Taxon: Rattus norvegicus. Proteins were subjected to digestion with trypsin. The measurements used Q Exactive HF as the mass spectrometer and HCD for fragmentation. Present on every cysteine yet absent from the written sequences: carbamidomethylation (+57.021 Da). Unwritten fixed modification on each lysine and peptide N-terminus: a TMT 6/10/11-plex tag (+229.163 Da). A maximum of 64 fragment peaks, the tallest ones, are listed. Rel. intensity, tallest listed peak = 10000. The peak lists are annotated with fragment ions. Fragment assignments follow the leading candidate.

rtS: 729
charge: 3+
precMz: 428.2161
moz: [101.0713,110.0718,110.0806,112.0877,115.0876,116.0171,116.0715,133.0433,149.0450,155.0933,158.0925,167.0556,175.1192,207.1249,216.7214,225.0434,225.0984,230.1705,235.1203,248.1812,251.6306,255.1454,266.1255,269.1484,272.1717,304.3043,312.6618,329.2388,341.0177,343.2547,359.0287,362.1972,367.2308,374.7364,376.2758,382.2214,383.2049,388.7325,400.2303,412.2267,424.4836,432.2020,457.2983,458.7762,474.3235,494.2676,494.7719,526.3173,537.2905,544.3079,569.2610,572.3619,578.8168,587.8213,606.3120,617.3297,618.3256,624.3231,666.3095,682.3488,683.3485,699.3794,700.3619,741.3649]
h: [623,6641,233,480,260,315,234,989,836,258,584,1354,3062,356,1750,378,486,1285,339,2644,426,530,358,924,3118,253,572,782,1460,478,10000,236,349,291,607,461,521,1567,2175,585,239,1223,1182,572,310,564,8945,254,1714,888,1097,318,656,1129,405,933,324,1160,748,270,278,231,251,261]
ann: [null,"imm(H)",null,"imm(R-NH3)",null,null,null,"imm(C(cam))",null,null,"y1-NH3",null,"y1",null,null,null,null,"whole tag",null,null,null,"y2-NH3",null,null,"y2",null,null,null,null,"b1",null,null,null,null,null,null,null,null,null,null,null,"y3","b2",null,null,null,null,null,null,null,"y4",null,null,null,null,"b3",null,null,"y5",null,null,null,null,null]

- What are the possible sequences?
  {"INCPHCPR": "99%"}

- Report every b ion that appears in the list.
  b1, b2 and b3.